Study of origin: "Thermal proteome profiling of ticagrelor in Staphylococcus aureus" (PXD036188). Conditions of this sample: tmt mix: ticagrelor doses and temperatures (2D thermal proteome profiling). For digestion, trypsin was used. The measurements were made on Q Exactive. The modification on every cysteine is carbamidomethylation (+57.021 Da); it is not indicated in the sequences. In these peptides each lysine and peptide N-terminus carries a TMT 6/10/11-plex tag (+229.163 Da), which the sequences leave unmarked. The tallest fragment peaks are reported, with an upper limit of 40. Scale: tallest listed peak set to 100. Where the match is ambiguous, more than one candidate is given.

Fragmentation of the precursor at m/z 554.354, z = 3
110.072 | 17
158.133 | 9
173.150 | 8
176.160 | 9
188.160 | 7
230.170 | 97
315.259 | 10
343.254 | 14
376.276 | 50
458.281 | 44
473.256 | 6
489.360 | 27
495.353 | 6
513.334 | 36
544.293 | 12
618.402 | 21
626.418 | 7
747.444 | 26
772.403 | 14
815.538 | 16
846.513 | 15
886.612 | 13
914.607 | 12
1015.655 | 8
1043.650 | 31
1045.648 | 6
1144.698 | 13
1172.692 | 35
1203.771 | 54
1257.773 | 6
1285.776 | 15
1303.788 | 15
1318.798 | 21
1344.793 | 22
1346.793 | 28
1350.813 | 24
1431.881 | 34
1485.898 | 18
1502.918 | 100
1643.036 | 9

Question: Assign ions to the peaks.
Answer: 230.170 = tag ion | 1203.771 = y6 | 376.276 = y1 | 458.281 = b2 | 1172.692 = b6 | 1043.650 = b5 | 489.360 = y2 | 747.444 = y4 | 618.402 = y3 | 1318.798 = y7 | 815.538 = b3 | 1285.776 = b7 | 846.513 = y5 | 343.254 = b1 | 886.612 = a4 | 1144.698 = a6 | 914.607 = b4 | 315.259 = a1 | 1015.655 = a5 | 1257.773 = a7

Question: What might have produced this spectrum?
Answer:
  LDKVEELK | confident, 99%

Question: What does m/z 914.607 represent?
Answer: At m/z 914.607 the ion is b4, which denotes the first 4 residues (LDKV), charge 1+.